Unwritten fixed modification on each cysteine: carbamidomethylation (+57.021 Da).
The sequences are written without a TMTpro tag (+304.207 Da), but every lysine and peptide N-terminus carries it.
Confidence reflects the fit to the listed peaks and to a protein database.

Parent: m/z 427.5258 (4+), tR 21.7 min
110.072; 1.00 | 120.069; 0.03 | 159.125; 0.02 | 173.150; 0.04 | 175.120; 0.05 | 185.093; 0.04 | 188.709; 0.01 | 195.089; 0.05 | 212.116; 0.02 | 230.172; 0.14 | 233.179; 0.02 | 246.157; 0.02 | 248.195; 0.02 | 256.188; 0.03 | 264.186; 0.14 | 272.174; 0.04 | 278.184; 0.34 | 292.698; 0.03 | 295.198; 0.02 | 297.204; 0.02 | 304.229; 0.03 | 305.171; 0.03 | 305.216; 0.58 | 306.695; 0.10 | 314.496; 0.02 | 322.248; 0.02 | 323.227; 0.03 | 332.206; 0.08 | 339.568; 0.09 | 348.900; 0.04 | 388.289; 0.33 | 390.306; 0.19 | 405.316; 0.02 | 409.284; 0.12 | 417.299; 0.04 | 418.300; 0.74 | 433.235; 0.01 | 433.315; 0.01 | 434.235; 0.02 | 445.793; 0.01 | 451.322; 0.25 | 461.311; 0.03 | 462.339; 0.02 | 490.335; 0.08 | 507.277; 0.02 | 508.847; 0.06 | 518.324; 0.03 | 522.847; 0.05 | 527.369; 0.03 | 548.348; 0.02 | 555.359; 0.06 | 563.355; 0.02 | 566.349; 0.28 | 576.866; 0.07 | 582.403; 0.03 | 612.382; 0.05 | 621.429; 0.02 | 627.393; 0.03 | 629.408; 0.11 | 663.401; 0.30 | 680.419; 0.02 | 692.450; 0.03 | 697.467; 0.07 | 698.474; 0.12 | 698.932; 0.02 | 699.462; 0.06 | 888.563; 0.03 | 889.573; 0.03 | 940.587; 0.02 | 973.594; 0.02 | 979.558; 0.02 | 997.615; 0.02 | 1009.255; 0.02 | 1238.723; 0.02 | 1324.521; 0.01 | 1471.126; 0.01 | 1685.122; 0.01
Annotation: immonium H at 110.072, internal HG at 195.089, b2^2 at 278.184, tag ion at 305.216, b3^2 at 306.695, y3^2 at 332.206, b4^3 at 348.900, a1 at 390.306, b1 at 418.300, y1 at 451.322, internal GK-28 at 462.339, internal GK at 490.335, b4^2 at 522.847, a2 at 527.369, b2 at 555.359, y2 at 566.349, y5^2 at 576.866, b3 at 612.382, internal HGK at 627.393, y3 at 663.401
Best hit: LHGKPDK
Reliability: secure
Modified residues: only the fixed ones; Elemental formula: C59[13C]21H134N14[15N]6O19; Theoretical neutral mass: 1706.0661 Da; Mass error: +4.7 ppm; Species: Mus musculus; Precursor neutral mass: 1706.074 Da

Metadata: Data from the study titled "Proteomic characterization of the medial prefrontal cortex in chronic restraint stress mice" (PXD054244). The sample originates from Mus musculus. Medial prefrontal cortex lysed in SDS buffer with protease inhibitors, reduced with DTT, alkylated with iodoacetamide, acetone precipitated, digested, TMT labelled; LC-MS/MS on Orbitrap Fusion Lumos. Sample details: material: medial prefrontal cortex. The proteins underwent trypsin digestion. Instrument for these spectra: Orbitrap Fusion Lumos.